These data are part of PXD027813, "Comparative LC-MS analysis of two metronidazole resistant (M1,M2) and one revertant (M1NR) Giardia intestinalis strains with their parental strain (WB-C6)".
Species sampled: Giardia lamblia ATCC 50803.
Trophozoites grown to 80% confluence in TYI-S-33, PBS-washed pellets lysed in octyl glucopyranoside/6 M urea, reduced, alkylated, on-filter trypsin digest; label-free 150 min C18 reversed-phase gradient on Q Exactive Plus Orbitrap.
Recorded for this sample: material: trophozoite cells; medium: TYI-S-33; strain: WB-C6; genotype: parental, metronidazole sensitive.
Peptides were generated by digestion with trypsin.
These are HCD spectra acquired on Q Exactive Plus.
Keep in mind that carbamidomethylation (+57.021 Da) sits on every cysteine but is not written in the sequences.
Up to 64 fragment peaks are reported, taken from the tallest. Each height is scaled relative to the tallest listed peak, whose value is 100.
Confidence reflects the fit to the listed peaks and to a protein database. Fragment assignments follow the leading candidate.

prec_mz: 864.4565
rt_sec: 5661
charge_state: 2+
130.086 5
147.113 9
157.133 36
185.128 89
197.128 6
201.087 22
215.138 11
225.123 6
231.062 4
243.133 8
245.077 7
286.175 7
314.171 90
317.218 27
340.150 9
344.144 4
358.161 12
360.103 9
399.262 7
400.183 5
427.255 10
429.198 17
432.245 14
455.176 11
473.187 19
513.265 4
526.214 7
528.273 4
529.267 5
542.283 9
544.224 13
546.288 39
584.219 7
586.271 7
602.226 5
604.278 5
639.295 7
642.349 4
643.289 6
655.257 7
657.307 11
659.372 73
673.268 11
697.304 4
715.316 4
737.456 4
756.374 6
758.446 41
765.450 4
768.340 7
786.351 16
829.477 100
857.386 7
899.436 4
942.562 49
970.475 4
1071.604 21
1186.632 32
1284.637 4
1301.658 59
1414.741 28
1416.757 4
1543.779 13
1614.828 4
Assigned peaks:
* 130.086 = y1-17
* 147.113 = y1
* 157.133 = a2
* 185.128 = b2
* 201.087 = int(AE)
* 215.138 = int(EL-28)
* 225.123 = int(EL-18)
* 231.062 = int(DD)
* 243.133 = int(EL)
* 245.077 = int(DE)
* 286.175 = a3
* 314.171 = b3
* 317.218 = y3
* 340.150 = int(ELD-18)
* 344.144 = int(LDD)
* 358.161 = int(ELD)
* 360.103 = int(DDE)
* 399.262 = a4
* 400.183 = int(LNDG)
* 427.255 = b4
* 429.198 = int(AELD)
* 432.245 = y4
* 473.187 = int(ELDD)
* 528.273 = y5-18
* 529.267 = y5-17
* 542.283 = b5
* 546.288 = y5
* 639.295 = b6-18
* 642.349 = y6-17
* 657.307 = b6
* 659.372 = y6
* 758.446 = y7
* 768.340 = b7-18
* 786.351 = b7
* 829.477 = y8
* 899.436 = b8
* 942.562 = y9
* 970.475 = b9
* 1071.604 = y10
* 1186.632 = y11
* 1284.637 = y12-17
* 1301.658 = y12
* 1414.741 = y13
* 1543.779 = y14
* 1614.828 = y15
Peptide: IAELDDEIAVLNDGLK
Est. probability: 0.99
Mods: none
Chemical formula: C75H126N18O28
Calculated mass: 1726.8989 Da
Precursor mass error: -0.3 ppm
Bonds covered: 14 of 15
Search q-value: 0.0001
Observed mass: 1726.898 Da
Residues the ladder does not order: G14-L15